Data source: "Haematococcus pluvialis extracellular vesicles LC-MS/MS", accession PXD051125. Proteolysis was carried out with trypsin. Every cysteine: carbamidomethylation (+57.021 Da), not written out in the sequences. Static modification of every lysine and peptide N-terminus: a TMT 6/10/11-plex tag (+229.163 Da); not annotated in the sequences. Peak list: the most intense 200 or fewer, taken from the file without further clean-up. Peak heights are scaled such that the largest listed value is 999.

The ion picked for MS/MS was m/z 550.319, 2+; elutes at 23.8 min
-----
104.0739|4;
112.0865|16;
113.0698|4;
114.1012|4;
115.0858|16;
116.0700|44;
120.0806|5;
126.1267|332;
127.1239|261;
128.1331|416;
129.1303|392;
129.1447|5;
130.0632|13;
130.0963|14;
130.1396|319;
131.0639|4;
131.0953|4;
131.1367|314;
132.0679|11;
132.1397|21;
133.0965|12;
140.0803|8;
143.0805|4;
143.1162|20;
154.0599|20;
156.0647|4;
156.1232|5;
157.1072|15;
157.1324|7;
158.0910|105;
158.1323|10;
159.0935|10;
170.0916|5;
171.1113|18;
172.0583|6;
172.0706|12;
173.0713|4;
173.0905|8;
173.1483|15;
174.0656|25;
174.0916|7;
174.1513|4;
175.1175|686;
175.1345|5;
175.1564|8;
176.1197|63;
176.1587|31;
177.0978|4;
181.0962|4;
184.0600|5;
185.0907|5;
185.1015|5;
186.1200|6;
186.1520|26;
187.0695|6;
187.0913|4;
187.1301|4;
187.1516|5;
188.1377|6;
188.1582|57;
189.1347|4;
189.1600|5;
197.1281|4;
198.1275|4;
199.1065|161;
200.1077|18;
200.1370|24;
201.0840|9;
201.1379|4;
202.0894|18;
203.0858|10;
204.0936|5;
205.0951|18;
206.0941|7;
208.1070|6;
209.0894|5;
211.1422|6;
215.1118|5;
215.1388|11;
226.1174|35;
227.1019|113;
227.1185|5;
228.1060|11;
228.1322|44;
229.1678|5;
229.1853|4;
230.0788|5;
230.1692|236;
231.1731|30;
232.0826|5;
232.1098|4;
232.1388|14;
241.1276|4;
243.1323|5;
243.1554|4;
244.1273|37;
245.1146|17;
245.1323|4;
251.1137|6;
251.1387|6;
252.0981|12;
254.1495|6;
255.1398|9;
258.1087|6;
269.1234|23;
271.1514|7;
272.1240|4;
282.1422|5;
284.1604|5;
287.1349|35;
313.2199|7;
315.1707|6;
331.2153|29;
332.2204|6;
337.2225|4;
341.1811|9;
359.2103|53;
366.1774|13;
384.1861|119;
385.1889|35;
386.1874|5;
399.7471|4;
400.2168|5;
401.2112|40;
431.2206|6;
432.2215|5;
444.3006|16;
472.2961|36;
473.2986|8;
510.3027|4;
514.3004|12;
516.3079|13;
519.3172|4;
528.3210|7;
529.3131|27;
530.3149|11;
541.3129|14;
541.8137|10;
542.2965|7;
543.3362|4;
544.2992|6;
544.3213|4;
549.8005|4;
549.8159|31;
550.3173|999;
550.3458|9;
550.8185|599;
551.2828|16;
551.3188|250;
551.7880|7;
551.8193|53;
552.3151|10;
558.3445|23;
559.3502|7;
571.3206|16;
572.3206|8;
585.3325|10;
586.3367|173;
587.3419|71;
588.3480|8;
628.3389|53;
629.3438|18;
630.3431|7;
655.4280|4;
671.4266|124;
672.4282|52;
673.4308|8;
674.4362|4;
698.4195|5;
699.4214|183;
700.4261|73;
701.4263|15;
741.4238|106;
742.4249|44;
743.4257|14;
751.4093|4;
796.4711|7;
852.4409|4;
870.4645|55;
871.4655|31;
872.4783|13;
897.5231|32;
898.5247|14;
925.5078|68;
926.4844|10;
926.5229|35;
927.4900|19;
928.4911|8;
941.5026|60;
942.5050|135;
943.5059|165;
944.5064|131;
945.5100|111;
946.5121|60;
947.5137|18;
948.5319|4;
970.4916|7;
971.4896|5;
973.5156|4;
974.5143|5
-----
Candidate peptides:
1. ELGGIPER (prob. 0.99)
Modified residues: only the fixed ones
Molecular formula: C45[13C]4H83N12[15N]O15
Monoisotopic mass: 1098.6236 Da
Explained intensity: 79%
Bond coverage: 7 of 7
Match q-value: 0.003
Precursor neutral mass: 1098.623 Da
Termini: one end was not made by the enzyme
Annotated peaks: R-NH3 immonium at 112.0865; tag reporter at 126.1267; tag reporter at 127.1239; tag reporter at 128.1331; tag reporter at 129.1303; tag reporter at 129.1447; tag reporter at 130.1396; tag reporter at 131.1367; tag reporter 13C at 132.1397; internal LG-CO at 143.1162; y(1)-H2O at 157.1072; y(1)-NH3 at 158.0910; y(1)-NH3 13C at 159.0935; internal LG at 171.1113; y(1) at 175.1175; y(1) 13C at 176.1197; internal PE-CO at 199.1065; internal PE-CO 13C at 200.1077; internal PE-H2O at 209.0894; internal IP at 211.1422; internal PE at 227.1019; internal PE 13C at 228.1060; internal LGG at 228.1322; intact tag at 230.1692; intact tag 13C at 231.1731; y(2)-NH3 at 287.1349; a(1) at 331.2153; a(1) 13C at 332.2204; b(1) at 359.2103; y(3)-NH3 at 384.1861; y(3)-NH3 13C at 385.1889; y(3) at 401.2112; a(2) at 444.3006; b(2) at 472.2961; b(2) 13C at 473.2986; y(4) at 514.3004; b(3) at 529.3131; b(3) 13C at 530.3149; parent-H2O^2+ at 541.3129; parent-H2O^2+ 13C at 541.8137; parent^2+ at 550.3173; parent^2+ 13C at 550.8185; parent^2+ 13C2 at 551.3188; parent^2+ 13C3 at 551.8193; a(4) at 558.3445; a(4) 13C at 559.3502; y(5) at 571.3206; y(5) 13C at 572.3206; b(4) at 586.3367; b(4) 13C at 587.3419; b(4) 13C2 at 588.3480; y(6) at 628.3389; y(6) 13C at 629.3438; y(6) 13C2 at 630.3431; a(5) at 671.4266; a(5) 13C at 672.4282; a(5) 13C2 at 673.4308; a(5) 13C3 at 674.4362; b(5) at 699.4214; b(5) 13C at 700.4261; b(5) 13C2 at 701.4263; y(7) at 741.4238; y(7) 13C at 742.4249; y(7) 13C2 at 743.4257; b(6) at 796.4711; a(7) at 897.5231; a(7) 13C at 898.5247; b(7) at 925.5078